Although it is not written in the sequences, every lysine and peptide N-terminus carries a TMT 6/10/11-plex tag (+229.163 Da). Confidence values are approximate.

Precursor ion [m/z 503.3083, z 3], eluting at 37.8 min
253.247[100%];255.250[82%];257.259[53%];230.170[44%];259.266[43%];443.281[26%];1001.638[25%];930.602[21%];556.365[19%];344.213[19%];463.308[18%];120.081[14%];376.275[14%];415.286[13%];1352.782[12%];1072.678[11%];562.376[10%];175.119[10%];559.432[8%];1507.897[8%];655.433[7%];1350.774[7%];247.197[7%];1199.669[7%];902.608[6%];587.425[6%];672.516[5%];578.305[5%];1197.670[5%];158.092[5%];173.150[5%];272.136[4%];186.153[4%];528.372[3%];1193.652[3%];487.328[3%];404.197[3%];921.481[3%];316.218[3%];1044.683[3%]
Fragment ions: {"y1": 175.119, "y5": 578.305, "y8": 921.481, "b1": 587.425, "b4": 930.602, "b5": 1001.638, "b6": 1072.678, "y1-17": 158.092, "y2-17": 272.136, "a1": 559.432, "a2": 672.516, "a4": 902.608, "a6": 1044.683, "p": 1507.897, "F immonium": 120.081, "whole tag": 230.170}
Interpretation: KLTEAAFNR (confident, 99%)
Monoisotopic mass: 1506.8924 Da | Precursor error: +7.1 ppm | Matched intensity: 28% | Bonds covered: 5 of 8 | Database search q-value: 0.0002 | From protein: protein-serine/threonine phosphatase (KIW84_052420, A0A9D4WQ20) | Position in protein: 321-329 | Precursor neutral mass: 1506.903 Da

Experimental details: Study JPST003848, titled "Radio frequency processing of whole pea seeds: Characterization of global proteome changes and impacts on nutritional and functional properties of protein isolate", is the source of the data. The sample was prepared from Lathyrus oleraceus subsp. oleraceus. Sample conditions: material: seed protein isolate. The peptides result from digestion with trypsin. Mass spectrometer: Q Exactive.